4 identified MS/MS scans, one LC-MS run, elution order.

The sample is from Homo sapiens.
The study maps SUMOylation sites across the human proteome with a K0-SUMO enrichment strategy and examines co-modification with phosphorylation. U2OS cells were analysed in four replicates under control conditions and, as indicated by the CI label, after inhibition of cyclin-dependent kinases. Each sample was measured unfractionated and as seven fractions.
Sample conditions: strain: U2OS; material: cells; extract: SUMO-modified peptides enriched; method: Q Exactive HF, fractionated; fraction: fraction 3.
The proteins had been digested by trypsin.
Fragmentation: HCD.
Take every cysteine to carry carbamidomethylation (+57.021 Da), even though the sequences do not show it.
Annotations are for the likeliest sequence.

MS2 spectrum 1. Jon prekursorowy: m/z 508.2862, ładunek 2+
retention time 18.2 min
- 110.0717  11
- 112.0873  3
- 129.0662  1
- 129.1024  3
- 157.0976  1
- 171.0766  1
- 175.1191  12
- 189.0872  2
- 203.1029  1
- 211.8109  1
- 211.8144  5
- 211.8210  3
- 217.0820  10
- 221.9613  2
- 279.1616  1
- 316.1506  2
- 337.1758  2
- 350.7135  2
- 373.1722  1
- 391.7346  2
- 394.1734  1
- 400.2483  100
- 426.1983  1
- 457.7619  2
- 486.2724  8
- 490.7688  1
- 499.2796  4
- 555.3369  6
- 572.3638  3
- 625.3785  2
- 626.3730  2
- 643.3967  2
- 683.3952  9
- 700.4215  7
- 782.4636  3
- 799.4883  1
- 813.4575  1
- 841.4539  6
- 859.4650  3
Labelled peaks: imm R-NH3 112.0873; GA internal 129.0662; VG-CO internal 129.1024; VG internal 157.0976; y1 175.1191; a2 189.0872; b2 217.0820; b3 316.1506; y7 2+ 350.7135; b4 373.1722; y8-NH3 2+ 391.7346; y8 2+ 400.2483; b5-H2O 426.1983; y9 2+ 457.7619; prec-H2O 2+ 499.2796; y5-NH3 555.3369; y5 572.3638; y6-NH3 626.3730; y6 643.3967; y7-NH3 683.3952; y7 700.4215; y8-NH3 782.4636; y8 799.4883; a9 813.4575; b9 841.4539
Best candidate: TDVGAGALRR, probability 0.99

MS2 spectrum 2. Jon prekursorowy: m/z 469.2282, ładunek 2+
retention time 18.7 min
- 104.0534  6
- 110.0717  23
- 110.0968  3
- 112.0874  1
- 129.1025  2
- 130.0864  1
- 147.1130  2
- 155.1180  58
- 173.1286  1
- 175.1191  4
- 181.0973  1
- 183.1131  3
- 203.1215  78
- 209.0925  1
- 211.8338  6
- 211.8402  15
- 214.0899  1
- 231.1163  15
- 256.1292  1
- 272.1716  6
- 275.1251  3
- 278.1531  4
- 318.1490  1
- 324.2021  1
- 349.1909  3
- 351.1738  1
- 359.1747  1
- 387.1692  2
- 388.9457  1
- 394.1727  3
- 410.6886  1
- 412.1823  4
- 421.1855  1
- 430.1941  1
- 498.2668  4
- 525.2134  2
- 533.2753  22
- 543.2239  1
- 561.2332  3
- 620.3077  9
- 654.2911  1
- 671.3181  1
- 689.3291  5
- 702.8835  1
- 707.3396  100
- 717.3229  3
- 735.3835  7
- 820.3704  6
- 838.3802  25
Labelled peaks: imm M 104.0534; y1-H2O 129.1025; y1-NH3 130.0864; y1 147.1130; a2 203.1215; b2 231.1163; PSA internal 256.1292; y2 278.1531; b3 318.1490; y3 349.1909; b4-H2O 387.1692; y8-H2O 2+ 410.6886; y5 533.2753; y6 620.3077; y7-H2O 689.3291; y7 707.3396; y8-H2O 820.3704; y8 838.3802
Best candidate: VMSSPSAMK, probability 0.99

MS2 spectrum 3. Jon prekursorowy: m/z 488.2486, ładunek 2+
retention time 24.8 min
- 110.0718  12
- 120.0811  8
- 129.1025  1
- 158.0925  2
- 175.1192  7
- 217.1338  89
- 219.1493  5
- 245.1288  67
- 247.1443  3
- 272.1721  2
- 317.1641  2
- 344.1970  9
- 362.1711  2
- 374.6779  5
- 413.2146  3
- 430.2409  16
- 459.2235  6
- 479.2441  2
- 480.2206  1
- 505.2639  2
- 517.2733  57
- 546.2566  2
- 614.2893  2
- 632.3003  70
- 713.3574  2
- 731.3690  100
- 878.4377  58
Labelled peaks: imm F 120.0811; y1-NH3 158.0925; y1 175.1192; a2 217.1338; FV-CO internal 219.1493; b2 245.1288; FV internal 247.1443; b3 344.1970; FVD internal 362.1711; y4-NH3 413.2146; y4 430.2409; b4 459.2235; prec-H2O 2+ 479.2441; y5 517.2733; b5 546.2566; y6-H2O 614.2893; y6 632.3003; y7-H2O 713.3574; y7 731.3690; y8 878.4377
Best candidate: PFVDSPASR, probability 0.99

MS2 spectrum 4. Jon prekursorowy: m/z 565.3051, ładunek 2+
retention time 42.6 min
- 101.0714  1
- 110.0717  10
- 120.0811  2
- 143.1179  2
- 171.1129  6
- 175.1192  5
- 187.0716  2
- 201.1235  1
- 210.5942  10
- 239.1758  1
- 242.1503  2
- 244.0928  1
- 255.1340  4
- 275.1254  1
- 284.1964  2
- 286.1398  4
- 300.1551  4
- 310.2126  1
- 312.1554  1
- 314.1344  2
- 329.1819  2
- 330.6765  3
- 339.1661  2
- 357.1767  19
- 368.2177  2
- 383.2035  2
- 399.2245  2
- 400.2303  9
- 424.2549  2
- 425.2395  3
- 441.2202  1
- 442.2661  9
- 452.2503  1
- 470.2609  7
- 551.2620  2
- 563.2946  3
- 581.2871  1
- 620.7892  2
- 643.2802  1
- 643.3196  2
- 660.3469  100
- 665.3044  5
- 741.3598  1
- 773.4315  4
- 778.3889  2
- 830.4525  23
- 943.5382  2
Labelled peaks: imm Q 101.0714; IG-CO internal 143.1179; IG internal 171.1129; y1 175.1192; b2 187.0716; IGL internal 284.1964; DIG internal 286.1398; b3 300.1551; a4 329.1819; y5 2+ 330.6765; b4-H2O 339.1661; b4 357.1767; y3-NH3 383.2035; DIGL internal 399.2245; y3 400.2303; a5 442.2661; b5-H2O 452.2503; b5 470.2609; y4 563.2946; y5-NH3 643.3196; y5 660.3469; y6 773.4315; y7 830.4525; y8 943.5382
Best candidate: ADIGLPYPQR, probability 0.99